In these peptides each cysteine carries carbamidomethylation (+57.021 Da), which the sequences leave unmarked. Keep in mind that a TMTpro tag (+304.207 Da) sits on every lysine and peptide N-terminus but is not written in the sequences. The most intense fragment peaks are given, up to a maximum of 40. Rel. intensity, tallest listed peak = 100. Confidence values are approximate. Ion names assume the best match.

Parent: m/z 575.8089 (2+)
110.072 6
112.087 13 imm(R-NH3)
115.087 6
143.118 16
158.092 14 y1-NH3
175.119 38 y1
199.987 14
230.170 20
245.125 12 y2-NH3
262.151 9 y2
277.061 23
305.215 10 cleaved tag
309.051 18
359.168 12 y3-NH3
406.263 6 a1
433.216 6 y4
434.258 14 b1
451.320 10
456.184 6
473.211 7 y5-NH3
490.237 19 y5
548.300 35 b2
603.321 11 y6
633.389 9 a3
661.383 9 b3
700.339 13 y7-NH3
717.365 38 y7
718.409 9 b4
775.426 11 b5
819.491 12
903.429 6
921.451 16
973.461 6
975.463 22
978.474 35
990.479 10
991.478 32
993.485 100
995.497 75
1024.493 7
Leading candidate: ENLGGNSR - 99%
Modified residues: only the fixed ones; Mass error: -2.6 ppm; Backbone bonds with an ion: 7 of 7; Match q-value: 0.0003; Order not fixed by the main ion series: none

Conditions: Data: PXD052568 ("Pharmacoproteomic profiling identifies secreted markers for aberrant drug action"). Source species: Homo sapiens. Experimental condition: strain: HepaRG. Protein cleavage by trypsin.